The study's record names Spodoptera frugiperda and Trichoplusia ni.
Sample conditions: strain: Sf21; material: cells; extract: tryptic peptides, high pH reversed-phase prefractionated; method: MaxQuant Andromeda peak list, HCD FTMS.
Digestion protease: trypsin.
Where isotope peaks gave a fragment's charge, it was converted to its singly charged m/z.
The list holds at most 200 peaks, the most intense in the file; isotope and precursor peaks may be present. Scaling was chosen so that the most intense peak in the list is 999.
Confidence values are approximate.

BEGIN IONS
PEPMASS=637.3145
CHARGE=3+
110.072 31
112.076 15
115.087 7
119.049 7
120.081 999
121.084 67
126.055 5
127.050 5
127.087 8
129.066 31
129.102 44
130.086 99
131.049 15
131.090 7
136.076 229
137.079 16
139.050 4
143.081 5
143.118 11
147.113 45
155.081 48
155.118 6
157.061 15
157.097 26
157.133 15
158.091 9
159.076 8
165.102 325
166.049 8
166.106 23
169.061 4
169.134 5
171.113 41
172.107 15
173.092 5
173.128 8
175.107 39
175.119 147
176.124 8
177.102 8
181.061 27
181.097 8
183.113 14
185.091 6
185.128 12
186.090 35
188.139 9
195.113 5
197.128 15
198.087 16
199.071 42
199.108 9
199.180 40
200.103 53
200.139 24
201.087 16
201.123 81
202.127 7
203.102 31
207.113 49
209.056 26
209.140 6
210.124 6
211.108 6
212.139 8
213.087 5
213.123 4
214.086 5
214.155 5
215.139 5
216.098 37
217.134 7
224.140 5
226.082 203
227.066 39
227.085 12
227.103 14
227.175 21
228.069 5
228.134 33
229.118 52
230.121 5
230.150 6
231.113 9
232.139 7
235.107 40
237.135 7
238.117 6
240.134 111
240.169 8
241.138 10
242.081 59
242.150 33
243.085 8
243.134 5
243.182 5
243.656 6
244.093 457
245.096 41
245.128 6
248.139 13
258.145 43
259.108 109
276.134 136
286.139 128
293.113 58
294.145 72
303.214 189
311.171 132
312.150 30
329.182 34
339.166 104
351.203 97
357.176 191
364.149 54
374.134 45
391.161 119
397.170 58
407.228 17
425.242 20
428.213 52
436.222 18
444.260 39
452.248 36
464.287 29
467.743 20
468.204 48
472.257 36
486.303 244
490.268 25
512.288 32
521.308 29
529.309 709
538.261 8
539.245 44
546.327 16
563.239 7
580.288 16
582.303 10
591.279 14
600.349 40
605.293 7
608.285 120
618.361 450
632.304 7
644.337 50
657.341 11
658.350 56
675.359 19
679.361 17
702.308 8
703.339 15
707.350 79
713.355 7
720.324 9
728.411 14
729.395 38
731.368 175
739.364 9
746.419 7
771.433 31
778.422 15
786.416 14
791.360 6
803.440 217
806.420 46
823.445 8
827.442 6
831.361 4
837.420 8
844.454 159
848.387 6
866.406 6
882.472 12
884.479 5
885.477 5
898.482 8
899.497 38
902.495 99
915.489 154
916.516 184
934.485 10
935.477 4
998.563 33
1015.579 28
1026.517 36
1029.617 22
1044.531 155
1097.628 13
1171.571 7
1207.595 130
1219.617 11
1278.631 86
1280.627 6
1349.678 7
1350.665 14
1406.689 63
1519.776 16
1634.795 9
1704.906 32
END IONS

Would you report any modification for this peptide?
No modifications to list.

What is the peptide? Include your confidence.
FQDLGAAYEALSDPEKR - 99%

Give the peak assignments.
[(115.087, "internal-AA-28"), (120.081, "F immonium"), (121.084, "F immonium isotope"), (129.066, "internal-GA"), (136.076, "Y immonium"), (137.079, "Y immonium isotope"), (143.081, "internal-AA"), (143.118, "internal-LG-28"), (157.133, "internal-AL-28"), (158.091, "y1-17"), (171.113, "internal-LG"), (173.092, "internal-EA-28"), (173.128, "internal-LS-28"), (175.119, "y1"), (176.124, "y1 isotope"), (183.113, "internal-LS-18"), (185.091, "internal-DP-28"), (185.128, "internal-AL"), (199.108, "internal-PE-28"), (200.103, "internal-GAA"), (201.087, "internal-EA"), (201.123, "internal-LS"), (202.127, "internal-LS isotope"), (207.113, "internal-AY-28"), (213.087, "internal-DP"), (216.098, "internal-QD-28"), (227.103, "internal-PE"), (229.118, "internal-DL"), (230.121, "internal-DL isotope"), (230.150, "internal-EK-28"), (235.107, "internal-AY"), (240.134, "internal-EK-18"), (241.138, "internal-EK-18 isotope"), (242.150, "internal-LGA"), (244.093, "internal-QD"), (245.096, "internal-QD isotope"), (248.139, "a2"), (258.145, "internal-EK"), (259.108, "b2-17"), (276.134, "b2"), (286.139, "internal-DLG"), (293.113, "internal-YE"), (303.214, "y2"), (357.176, "internal-QDL"), (364.149, "internal-AYE"), (374.134, "b3-17"), (391.161, "b3"), (529.309, "y4"), (632.304, "b6"), (644.337, "y5"), (703.339, "b7"), (713.355, "y6-18"), (731.368, "y6"), (844.454, "y7"), (848.387, "b8-18"), (866.406, "b8"), (915.489, "y8"), (1026.517, "y9-18"), (1044.531, "y9"), (1207.595, "y10"), (1278.631, "y11"), (1349.678, "y12"), (1406.689, "y13"), (1519.776, "y14"), (1634.795, "y15")]

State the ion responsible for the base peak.
The ion F immonium accounts for m/z 120.081: the immonium ion of phenylalanine.

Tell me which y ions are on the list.
y1, y2, y4, y5, y6, y7, y8, y9, y10, y11, y12, y13, y14 and y15.

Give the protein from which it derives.
SFRICE010978.2 (SFRICE010978.2, A0A2H1WVF2, Spodoptera frugiperda), residues 67 to 83 (other genes whose proteins hold it: 2).

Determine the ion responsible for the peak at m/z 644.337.
At m/z 644.337: y5, corresponding to the last 5 residues (DPEKR), charge 1+.